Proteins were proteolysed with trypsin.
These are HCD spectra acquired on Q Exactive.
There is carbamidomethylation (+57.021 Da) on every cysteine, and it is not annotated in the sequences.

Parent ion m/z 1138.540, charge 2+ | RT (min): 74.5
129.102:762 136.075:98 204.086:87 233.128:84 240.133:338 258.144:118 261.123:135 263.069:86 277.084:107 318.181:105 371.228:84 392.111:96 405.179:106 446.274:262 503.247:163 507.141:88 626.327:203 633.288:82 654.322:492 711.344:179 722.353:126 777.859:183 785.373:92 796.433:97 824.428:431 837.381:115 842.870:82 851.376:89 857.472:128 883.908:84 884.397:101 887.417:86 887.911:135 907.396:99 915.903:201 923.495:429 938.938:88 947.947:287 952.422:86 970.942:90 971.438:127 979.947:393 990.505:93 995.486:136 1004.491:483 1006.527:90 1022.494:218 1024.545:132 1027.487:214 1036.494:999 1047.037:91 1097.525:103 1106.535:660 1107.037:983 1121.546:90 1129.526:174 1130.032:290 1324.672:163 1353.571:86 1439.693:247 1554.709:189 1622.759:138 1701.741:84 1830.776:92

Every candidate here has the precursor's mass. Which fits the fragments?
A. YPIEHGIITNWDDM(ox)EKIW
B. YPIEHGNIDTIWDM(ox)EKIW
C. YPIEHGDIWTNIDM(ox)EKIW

Choose A, YPIEHGIITNWDDM(ox)EKIW. Matches among the b and y ions: 21 for A, 16 for B and 16 for C.

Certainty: firm, 99%
Annotated peaks: 136.075: imm Y; 233.128: a2+; 240.133: internal EK-H2O; 258.144: internal EK; 261.123: b2+; 263.069: internal DM(ox); 277.084: internal M(ox)E; 318.181: y2+; 371.228: internal EKI; 392.111: internal DM(ox)E; 405.179: internal M(ox)EK; 446.274: y3+; 503.247: b4+; 507.141: internal DDM(ox)E; 654.322: b11-NH3++; 711.344: b12-H2O++; 722.353: y5+; 777.859: b13++; 837.381: y6+; 842.870: b14-NH3++; 851.376: b14++; 887.417: y14++; 887.911: y14++ isotope; 907.396: b15-NH3++; 915.903: b15++; 923.495: b8+; 952.422: y7+; 970.942: b16-H2O++; 971.438: b16-NH3++; 979.947: b16++; 1006.527: b9-H2O+; 1024.545: b9+; 1027.487: b17-H2O++; 1036.494: b17++; 1106.535: p-CH4SO++; 1107.037: p-CH4SO++ isotope; 1121.546: b10-NH3+; 1129.526: p-H2O++; 1130.032: p-NH3++; 1324.672: b11+; 1353.571: y10+; 1439.693: b12+; 1554.709: b13+; 1701.741: b14+; 1830.776: b15+